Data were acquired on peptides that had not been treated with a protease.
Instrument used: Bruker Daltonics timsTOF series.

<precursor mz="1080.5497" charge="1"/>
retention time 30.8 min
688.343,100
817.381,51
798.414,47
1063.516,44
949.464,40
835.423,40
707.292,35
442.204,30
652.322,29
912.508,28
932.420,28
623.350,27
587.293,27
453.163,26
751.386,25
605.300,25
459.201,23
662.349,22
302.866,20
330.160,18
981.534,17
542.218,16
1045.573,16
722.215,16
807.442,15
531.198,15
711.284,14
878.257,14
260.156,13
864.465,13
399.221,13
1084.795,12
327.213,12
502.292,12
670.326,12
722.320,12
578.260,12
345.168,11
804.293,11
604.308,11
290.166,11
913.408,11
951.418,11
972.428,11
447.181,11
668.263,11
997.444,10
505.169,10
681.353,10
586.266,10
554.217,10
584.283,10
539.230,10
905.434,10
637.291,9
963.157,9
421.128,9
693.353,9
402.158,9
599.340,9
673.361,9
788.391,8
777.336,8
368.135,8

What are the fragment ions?
y(6): 751.39
y(7): 864.47
b(3): 330.16
b(4): 459.20
b(5): 587.29
b(6): 688.34
b(6)-H2O: 670.33
b(8)-NH3: 932.42
precursor-NH3: 1063.52

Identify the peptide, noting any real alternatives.
SELEKTFNL - very strong

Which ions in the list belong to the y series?
y6 and y7.